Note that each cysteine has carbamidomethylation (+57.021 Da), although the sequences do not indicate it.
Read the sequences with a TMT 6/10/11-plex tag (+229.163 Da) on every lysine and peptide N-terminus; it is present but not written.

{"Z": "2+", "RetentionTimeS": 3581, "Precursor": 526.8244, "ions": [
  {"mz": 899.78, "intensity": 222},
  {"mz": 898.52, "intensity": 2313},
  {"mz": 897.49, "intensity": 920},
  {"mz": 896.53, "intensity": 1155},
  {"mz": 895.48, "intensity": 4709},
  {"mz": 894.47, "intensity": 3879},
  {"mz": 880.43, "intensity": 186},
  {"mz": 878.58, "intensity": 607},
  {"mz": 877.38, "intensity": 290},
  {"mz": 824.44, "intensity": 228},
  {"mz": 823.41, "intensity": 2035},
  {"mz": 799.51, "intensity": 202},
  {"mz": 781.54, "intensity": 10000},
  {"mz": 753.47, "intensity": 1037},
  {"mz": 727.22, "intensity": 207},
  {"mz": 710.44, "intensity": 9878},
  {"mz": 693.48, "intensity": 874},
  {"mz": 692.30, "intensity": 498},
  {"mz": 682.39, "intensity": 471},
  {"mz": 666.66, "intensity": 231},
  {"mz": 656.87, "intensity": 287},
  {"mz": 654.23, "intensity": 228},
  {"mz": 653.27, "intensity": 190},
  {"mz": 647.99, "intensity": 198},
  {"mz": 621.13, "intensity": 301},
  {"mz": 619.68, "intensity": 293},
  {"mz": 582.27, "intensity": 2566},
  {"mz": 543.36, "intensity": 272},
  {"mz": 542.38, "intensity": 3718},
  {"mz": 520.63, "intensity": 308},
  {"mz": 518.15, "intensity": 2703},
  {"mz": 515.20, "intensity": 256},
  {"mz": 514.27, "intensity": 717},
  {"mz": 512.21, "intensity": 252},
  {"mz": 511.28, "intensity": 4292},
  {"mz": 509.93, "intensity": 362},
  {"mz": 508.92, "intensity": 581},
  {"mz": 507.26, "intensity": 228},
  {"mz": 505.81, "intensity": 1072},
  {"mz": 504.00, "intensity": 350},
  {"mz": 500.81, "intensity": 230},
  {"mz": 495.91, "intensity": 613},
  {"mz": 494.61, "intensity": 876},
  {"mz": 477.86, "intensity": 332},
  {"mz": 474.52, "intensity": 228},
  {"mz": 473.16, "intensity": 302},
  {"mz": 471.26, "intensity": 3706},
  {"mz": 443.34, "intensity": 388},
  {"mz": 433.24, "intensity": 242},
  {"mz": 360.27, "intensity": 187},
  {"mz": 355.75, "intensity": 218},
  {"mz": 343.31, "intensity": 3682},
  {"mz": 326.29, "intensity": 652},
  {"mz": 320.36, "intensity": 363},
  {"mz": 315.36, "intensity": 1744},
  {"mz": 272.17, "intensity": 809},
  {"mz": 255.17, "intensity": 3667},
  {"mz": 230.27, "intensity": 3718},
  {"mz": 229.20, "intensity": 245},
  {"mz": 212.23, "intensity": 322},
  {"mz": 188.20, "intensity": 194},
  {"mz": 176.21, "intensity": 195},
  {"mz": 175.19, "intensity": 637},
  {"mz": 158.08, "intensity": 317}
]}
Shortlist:
- LQAPAAPR (prob. 0.99)
Modifications: only the fixed ones
Calculated monoisotopic mass: 1051.6341 Da
Share of listed intensity explained: 62%
Bond coverage: 5 of 7
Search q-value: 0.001
Observed mass: 1051.634 Da
Ions assigned:
m/z 158.08: y1-NH3
m/z 175.19: y1
m/z 255.17: y2-NH3
m/z 272.17: y2
m/z 315.36: a1
m/z 326.29: y3-NH3
m/z 343.31: b1 or y3
m/z 443.34: a2
m/z 471.26: b2
m/z 511.28: y5
m/z 512.21: y5 M+1
m/z 518.15: p-H2O++
m/z 542.38: b3
m/z 543.36: b3 M+1
m/z 582.27: y6
m/z 693.48: b5-NH3
m/z 710.44: y7
m/z 753.47: a6
m/z 781.54: b6
m/z 878.58: b7

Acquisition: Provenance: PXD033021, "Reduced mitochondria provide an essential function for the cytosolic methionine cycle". The specimen is from Paratrimastix pyriformis. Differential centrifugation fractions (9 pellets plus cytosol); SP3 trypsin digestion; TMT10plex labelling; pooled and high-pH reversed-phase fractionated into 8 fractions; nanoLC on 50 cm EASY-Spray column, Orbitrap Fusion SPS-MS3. Sample details: material: cells; tmt channels: differential centrifugation subcellular fractions (LOPIT). The proteins were cleaved with trypsin. Fragmentation: CID; instrument: Orbitrap Fusion. Fragments were measured at unit resolution, so match them within 0.5 m/z.